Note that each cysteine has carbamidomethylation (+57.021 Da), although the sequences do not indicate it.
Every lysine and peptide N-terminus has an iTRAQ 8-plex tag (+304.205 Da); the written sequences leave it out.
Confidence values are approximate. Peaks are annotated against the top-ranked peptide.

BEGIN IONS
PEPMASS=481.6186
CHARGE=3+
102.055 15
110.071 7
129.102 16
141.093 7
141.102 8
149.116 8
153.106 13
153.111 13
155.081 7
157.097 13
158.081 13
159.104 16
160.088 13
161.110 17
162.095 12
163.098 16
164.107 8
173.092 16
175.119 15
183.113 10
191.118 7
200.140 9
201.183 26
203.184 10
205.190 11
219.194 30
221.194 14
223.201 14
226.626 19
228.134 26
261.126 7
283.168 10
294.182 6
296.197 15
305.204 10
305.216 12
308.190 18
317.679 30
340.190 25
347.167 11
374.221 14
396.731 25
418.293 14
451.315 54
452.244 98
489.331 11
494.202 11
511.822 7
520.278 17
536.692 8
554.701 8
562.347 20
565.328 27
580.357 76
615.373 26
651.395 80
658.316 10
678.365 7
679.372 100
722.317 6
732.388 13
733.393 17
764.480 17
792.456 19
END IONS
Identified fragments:
451.32: y1
580.36: y2
651.40: y3
764.48: y4
452.24: b1
565.33: b2
679.37: b3
792.46: b4
562.35: y2-18
615.37: b3-64
200.14: LN-28 internal
228.13: LN internal
102.06: immonium E
305.22: whole tag
Call: M[Oxidation]LNIAEK
Estimated confidence: 99%
Other candidates: none
Modifications: oxidation on M1
Chemical formula: C49[13C]14H111N15[15N]2O18S
Precursor error: -5.8 ppm
Share of listed intensity explained: 47%
Backbone bonds with an ion: 6 of 6
Precursor neutral mass: 1441.834 Da

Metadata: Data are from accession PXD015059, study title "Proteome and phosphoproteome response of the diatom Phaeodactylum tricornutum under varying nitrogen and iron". Taxon: Phaeodactylum tricornutum. The sample: material: cells; fraction: fraction 4. MS instrument: LTQ Orbitrap Velos.